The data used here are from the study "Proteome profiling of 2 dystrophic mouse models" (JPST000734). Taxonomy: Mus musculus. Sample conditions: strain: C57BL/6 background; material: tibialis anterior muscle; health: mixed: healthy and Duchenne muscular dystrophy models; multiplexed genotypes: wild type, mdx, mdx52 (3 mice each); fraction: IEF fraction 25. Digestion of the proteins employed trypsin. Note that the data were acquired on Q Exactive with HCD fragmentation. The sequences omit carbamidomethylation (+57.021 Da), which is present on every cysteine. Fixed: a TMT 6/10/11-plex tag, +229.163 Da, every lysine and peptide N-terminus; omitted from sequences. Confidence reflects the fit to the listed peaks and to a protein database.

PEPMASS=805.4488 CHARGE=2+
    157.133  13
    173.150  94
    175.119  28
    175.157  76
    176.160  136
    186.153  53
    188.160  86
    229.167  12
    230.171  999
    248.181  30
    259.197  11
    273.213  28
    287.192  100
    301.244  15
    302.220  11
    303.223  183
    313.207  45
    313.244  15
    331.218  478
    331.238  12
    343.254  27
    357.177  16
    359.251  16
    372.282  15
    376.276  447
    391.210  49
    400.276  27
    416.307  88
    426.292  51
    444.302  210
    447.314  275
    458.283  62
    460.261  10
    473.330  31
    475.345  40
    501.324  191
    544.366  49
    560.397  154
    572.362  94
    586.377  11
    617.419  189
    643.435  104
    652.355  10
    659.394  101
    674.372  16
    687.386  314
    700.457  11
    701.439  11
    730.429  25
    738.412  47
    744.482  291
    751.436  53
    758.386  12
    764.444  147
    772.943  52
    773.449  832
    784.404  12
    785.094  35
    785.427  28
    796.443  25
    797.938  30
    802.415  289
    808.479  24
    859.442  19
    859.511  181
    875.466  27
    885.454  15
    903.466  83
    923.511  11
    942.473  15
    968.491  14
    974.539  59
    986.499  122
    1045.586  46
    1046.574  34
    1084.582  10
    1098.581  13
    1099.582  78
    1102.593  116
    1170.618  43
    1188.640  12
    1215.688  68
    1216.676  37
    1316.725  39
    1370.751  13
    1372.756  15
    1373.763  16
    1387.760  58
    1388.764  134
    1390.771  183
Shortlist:
1. TLGADDTM(ox)LAK: 0.99
Monoisotopic mass: 1608.8799 Da; Precursor mass error: +2.0 ppm; Matched intensity: 71%; Organism: Mus musculus; Neutral mass: 1608.883 Da
Labelled peaks:
230.171	intact tag
303.223	a(1)
331.218	b(1)
357.177	int(LGAD)
359.251	y(1)-NH3
376.276	y(1)
416.307	a(2)
426.292	b(2)-H2O
444.302	b(2)
447.314	y(2)
473.330	a(3)
501.324	b(3)
544.366	a(4)
560.397	y(3)
572.362	b(4)
643.435	y(4)-CH4SO
659.394	a(5)
687.386	b(5)
744.482	y(5)-CH4SO
773.449	precursor-CH4SO^2
784.404	b(6)-H2O
796.443	precursor-H2O^2
802.415	b(6)
808.479	y(5)
859.511	y(6)-CH4SO
875.466	a(7)
885.454	b(7)-H2O
903.466	b(7)
923.511	y(6)
974.539	y(7)-CH4SO
986.499	b(8)-CH4SO
1099.582	b(9)-CH4SO
1102.593	y(9)-CH4SO
1170.618	b(10)-CH4SO